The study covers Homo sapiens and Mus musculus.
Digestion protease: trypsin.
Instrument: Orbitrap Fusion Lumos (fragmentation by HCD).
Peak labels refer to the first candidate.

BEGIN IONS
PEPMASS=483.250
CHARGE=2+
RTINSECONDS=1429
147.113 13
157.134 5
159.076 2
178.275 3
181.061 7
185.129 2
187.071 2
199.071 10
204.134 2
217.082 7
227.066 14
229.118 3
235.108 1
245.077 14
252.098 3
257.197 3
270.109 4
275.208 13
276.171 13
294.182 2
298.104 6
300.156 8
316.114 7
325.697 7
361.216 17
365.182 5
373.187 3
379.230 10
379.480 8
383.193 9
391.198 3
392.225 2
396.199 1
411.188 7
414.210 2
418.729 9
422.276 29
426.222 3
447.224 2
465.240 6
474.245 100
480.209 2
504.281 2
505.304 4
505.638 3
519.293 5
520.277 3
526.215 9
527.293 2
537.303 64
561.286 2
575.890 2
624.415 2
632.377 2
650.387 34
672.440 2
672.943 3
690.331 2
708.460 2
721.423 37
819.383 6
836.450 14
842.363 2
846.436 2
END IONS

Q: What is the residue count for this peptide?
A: Length: 8 residues.

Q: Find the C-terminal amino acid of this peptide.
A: It is lysine (K).

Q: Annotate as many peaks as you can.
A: 147.11 y1 +K; 275.21 y2 +K; 422.28 y3 +F; 537.30 y4 +D; 650.39 y5 +L; 325.70 y5++; 721.42 y6 +A; 361.22 y6++; 836.45 y7 +D; 418.73 y7++; 245.08 b2 +ED; 316.11 b3 +A; 819.38 b7; 257.20 y2-H2O; 519.29 y4-H2O; 520.28 y4-NH3; 632.38 y5-H2O; 227.07 b2-H2O; 298.10 b3-H2O; 411.19 b4-H2O; 526.22 b5-H2O; 217.08 a2; 474.25 parent-H2O++; 157.13 internal AL-CO; 159.08 internal DA-CO; 185.13 internal AL; 187.07 internal DA; 229.12 internal LD; 276.17 internal FK; 300.16 internal DAL; 391.20 internal DFK; 447.22 internal ALDF; 504.28 internal LDFK

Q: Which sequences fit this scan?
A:
  EDALDFKK - high

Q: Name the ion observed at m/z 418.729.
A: At m/z 418.729: y7++, corresponding to the last 7 residues (DALDFKK), charge 2+.

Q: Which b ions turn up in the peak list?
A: b2, b3 and b7.

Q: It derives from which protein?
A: Cyclin-dependent kinase 13 (CDK13, Q14004, Homo sapiens), residues 775 to 782 (not unique: other genes encoding it, 1).